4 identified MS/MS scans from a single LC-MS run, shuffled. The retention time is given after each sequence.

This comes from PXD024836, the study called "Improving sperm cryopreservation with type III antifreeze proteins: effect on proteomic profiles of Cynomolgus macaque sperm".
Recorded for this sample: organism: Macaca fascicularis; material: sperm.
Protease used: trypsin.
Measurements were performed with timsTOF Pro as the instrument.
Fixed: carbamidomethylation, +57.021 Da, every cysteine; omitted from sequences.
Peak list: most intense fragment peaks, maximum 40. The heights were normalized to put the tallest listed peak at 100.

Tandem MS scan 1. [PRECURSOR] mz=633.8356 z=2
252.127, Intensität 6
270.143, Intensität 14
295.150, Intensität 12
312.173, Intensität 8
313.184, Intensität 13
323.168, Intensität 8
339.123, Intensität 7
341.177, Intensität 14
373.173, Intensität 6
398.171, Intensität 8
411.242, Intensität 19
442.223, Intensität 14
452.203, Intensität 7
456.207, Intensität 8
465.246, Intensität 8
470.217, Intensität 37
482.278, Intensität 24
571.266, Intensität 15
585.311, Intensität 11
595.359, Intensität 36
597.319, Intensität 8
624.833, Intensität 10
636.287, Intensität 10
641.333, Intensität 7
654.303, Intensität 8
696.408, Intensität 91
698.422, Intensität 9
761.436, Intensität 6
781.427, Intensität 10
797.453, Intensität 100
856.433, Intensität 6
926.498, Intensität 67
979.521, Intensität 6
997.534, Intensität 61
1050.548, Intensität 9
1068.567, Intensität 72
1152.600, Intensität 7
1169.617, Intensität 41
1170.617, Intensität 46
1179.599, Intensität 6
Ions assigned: 312.173 is y2+; 411.242 is y3+; 482.278 is y4+; 595.359 is y5+; 696.408 is y6+; 797.453 is y7+; 926.498 is y8+; 997.534 is y9+; 1068.567 is y10+; 1169.617 is y11+; 585.311 is y11++; 270.143 is b3+; 341.177 is b4+; 470.217 is b5+; 571.266 is b6+; 856.433 is b9+; 295.150 is y2-NH3+; 465.246 is y4-NH3+; 979.521 is y9-H2O+; 1050.548 is y10-H2O+; 1152.600 is y11-NH3+; 252.127 is b3-H2O+; 323.168 is b4-H2O+; 452.203 is b5-H2O+; 654.303 is b7-H2O+; 313.184 is a4+; 442.223 is a5+; 624.833 is parent-H2O++; 1170.617 is y11+ 13C
Potential peptides: {"PTAAETTLAVHR": "very strong"}
Retention time: 8.4 min

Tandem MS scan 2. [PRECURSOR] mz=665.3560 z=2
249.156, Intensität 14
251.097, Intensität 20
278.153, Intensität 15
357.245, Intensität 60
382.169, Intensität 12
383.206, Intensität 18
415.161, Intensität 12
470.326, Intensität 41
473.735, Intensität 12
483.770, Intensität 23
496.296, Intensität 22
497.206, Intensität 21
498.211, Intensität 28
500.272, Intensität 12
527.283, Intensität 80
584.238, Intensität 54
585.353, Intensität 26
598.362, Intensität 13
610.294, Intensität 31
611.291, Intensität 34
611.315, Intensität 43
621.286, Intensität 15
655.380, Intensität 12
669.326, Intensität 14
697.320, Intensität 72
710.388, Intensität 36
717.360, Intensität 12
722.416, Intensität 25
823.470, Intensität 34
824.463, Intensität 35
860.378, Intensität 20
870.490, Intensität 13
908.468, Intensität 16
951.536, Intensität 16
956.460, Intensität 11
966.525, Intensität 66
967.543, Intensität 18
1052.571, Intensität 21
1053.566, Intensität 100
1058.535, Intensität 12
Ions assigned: 357.245 is y3+; 470.326 is y4+; 585.353 is y5+; 722.416 is y6+; 966.525 is y8+; 483.770 is y8++; 1053.566 is y9+; 527.283 is y9++; 860.378 is b7+; 249.156 is a2+; 497.206 is internal PFHD; 610.294 is internal PFHDI
Potential peptides: {"YISPFHDIPLK": "very strong"}
Retention time: 41.5 min

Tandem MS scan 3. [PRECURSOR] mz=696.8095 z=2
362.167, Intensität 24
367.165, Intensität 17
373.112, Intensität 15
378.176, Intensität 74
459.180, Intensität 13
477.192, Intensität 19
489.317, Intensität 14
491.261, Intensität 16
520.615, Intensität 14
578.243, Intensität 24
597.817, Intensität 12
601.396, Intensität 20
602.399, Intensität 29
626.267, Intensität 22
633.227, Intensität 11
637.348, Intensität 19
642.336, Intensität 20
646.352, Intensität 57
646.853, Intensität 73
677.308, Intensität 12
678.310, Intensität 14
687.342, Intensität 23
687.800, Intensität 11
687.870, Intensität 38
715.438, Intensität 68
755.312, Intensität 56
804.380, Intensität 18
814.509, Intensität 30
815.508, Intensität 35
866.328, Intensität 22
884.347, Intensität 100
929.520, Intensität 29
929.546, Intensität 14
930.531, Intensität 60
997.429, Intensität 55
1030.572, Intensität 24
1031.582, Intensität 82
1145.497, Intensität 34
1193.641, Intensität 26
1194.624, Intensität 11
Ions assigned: 367.165 is y3+; 626.267 is y5+; 755.312 is y6+; 884.347 is y7+; 997.429 is y8+; 866.328 is y7-H2O+; 378.176 is b3-H2O+; 491.261 is b4-H2O+; 687.800 is parent-H2O++
Potential peptides: {"FTFIEECVNPH": "very strong"}
Retention time: 42.0 min

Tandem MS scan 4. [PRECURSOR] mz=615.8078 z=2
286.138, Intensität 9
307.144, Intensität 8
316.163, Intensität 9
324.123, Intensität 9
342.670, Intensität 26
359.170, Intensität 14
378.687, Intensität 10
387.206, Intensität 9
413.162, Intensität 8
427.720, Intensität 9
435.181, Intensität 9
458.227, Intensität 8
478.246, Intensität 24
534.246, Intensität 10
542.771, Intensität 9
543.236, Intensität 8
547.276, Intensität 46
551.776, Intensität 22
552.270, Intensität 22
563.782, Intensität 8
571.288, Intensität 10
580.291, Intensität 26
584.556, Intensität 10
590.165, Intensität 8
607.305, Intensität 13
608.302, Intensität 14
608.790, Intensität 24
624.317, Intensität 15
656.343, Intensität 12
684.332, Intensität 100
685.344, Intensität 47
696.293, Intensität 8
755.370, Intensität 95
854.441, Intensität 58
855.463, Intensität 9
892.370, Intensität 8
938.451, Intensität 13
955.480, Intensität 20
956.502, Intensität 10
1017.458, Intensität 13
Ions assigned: 547.276 is y5+; 684.332 is y6+; 755.370 is y7+; 854.441 is y8+; 427.720 is y8++; 955.480 is y9+; 478.246 is y9++; 551.776 is y10++; 580.291 is y11++; 342.670 is b7++; 316.163 is y3-NH3+; 938.451 is y9-NH3+; 542.771 is y10-H2O++; 571.288 is y11-H2O++; 359.170 is b4-H2O+; 458.227 is b5-H2O+; 324.123 is internal AHD
Potential peptides: {"AGFTVAHDVSAR": "very strong"}
Retention time: 16.7 min